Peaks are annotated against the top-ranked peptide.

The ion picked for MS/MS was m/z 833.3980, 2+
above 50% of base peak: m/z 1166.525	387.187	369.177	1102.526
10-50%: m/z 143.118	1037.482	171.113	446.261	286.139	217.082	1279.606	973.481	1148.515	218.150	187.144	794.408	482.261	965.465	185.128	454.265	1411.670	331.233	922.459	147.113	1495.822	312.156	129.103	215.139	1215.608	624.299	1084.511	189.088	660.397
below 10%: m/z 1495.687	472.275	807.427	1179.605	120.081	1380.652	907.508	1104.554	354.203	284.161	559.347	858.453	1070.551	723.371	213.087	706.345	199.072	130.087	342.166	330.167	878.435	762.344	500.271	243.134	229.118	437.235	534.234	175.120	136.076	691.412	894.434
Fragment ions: y1-18 129.10; y1-17 130.09; a2 143.12; y1 147.11; b2 171.11; int. LA 185.13; int. TI-28 187.14; int. DT-28 189.09; int. DT-18 199.07; int. TI 215.14; int. DT 217.08; y2 218.15; int. LD 229.12; int. IE 243.13; b3 286.14; int. LDT-18 312.16; int. LDT 330.17; y3 331.23; b4-18 369.18; b4 387.19; y4 446.26; a5 472.28; b5-18 482.26; b5 500.27; y5 559.35; y6 660.40; y7 807.43; y8-64 858.45; y8 922.46; y9-64 973.48; y9 1037.48; y10-64 1102.53; y10-18 1148.52; y10 1166.53; y11-64 1215.61; y11 1279.61; y12 1380.65; y13 1495.69
Ranked matches:
#1 GLDTIEDDM(+15.99)TIDLAK (99%)
Chemical formula: C69H116N16O29S
Theoretical neutral mass: 1664.7815 Da
Bonds covered: 13 of 14
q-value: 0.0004
Protein match: Squalene synthase (SMACR_07413, A0A8S8ZKQ9)
Protein positions: 80-94
Organism: Sordaria macrospora

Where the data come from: The sample originates from Sordaria macrospora. The study asks which proteins interact with the putative nucleoporin POM33 in Sordaria macrospora, and whether it anchors the STRIPAK complex. TagRFP-T pulldowns from a POM33-TagRFP-T complemented deletion strain were compared with a free TagRFP-T control strain, with three biological replicates in two independent experiments, followed by label-free quantification. Recorded for this sample: material: mycelium; medium: biomalt maize medium (BMM), liquid; time: 3 days growth; extract: anti-TagRFP-T pulldown, in-gel tryptic digest. The proteins were cleaved with trypsin. MS used: Q Exactive HF. These are deconvoluted peaks, so an ion of higher charge, the precursor included, can appear at its 1+ m/z.